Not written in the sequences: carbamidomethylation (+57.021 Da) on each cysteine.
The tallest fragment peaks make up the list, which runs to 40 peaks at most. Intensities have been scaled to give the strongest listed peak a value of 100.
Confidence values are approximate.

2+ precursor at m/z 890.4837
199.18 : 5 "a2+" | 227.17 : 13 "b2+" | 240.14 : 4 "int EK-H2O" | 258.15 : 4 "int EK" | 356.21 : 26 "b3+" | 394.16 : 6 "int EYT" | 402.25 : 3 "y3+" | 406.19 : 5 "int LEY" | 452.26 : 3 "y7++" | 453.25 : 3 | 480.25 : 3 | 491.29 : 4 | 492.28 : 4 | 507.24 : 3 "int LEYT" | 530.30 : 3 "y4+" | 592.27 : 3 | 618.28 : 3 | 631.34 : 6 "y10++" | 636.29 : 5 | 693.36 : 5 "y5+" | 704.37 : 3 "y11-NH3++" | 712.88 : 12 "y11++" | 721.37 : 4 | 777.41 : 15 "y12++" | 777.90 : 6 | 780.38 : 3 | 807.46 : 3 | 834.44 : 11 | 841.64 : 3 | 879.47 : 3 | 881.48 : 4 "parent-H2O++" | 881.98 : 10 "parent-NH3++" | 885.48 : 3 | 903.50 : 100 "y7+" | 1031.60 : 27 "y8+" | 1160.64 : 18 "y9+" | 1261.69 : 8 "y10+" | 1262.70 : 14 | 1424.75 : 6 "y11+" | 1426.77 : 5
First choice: LLEYTEKPLYQNLR
Confidence in the match: 99%
Theoretical neutral mass: 1778.9567 Da | Precursor mass error: -2.2 ppm | Measured neutral mass: 1778.953 Da | Stretches of unproven order: P8-L9, N12-R14

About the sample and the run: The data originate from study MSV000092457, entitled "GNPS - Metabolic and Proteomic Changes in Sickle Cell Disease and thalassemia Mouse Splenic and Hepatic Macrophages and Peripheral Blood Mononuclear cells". The biological source of the sample is Mus musculus. The study asks how macrophage metabolism and proteome are reprogrammed in two mouse models of beta-globin disorders: Berkeley sickle cell mice (Berk-ss) and beta-thalassemia mice (Hbbth3/+). Both are compared with background C57BL6/J mice. Spleen macrophages, liver macrophages and peripheral blood mononuclear cells were profiled by metabolomics and proteomics. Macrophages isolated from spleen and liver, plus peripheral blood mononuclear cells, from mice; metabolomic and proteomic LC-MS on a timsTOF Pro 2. Sample details: material: spleen macrophages; health: beta-thalassemia; genotype: Hbbth3/+ (heterozygous beta1/beta2 globin deletion). Peptides were generated by digestion with trypsin. Spectrometer: timsTOF Pro 2.